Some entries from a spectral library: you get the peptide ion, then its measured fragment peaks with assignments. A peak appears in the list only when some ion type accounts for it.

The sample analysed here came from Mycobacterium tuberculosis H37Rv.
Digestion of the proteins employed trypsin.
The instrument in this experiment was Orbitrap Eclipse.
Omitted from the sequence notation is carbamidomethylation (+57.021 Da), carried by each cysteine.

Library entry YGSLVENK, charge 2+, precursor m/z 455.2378
129.102	23	y1-H2O
130.086	11	y1-NH3
136.076	100	imm(Y)
147.113	9	y1
193.098	7	a2
221.092	17	b2
240.134	15	int(GSL-H2O)
244.131	6	y2-NH3
258.145	7	int(GSL)
261.156	22	y2
308.126	9	b3
372.189	18	y3-H2O
489.269	21	y4
602.353	6	y5
689.385	11	y6
746.407	27	y7
Conf.: very strong, 99%

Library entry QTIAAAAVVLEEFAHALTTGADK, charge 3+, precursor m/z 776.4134
120.081	38	imm(F)
129.102	33	y1-H2O
147.113	22	y1
171.113	24	int(AV)
187.145	28	int(TI-CO)
197.130	23	int(TI-H2O)
212.104	59	b2-H2O
213.088	31	b2-NH3
215.140	23	int(TI)
230.115	48	b2
242.152	36	int(AAV)
262.142	29	y2
285.158	33	int(AAAA)
313.190	40	int(AAAV)
325.190	40	b3-H2O
326.174	36	b3-NH3
390.201	29	y4
397.213	87	b4-NH3
457.244	25	y9++
468.252	49	b5-NH3
491.252	35	y5
539.284	24	b6-NH3
592.299	49	y6
695.346	32	y13++
705.384	52	y7
708.417	32	b8-H2O
751.889	75	y14++
770.418	76	precursor-H2O+++
801.422	75	y15++
850.959	46	y16++
886.477	71	y17++
913.489	97	y9
921.996	100	y18++
957.519	58	y19++
984.524	71	y10
993.036	52	y20++
993.539	74	y20++ 13C
1049.579	22	y21++
1050.078	34	y21++ 13C
1131.591	60	y11
1260.640	39	y12
1389.685	77	y13
1502.773	34	y14
Conf.: very strong, 99%

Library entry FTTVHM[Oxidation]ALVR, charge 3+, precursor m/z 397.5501
110.071	43	imm(H)
120.081	100	imm(F)
158.093	7	y1-NH3
175.119	29	y1
185.092	6	int(TT-H2O)
203.103	4	int(TT)
221.129	9	a2
237.135	5	int(VH)
257.160	4	y2-NH3
274.188	7	y2
320.172	2	int(TVH-H2O)
338.182	4	int(TVH)
339.707	33	y6-CH4SO++
371.707	13	y6++
387.273	5	y3
458.310	21	y4
541.348	49	y5-CH4SO
605.346	10	y5
678.407	32	y6-CH4SO
742.404	6	y6
777.475	8	y7-CH4SO
Conf.: very strong, 99%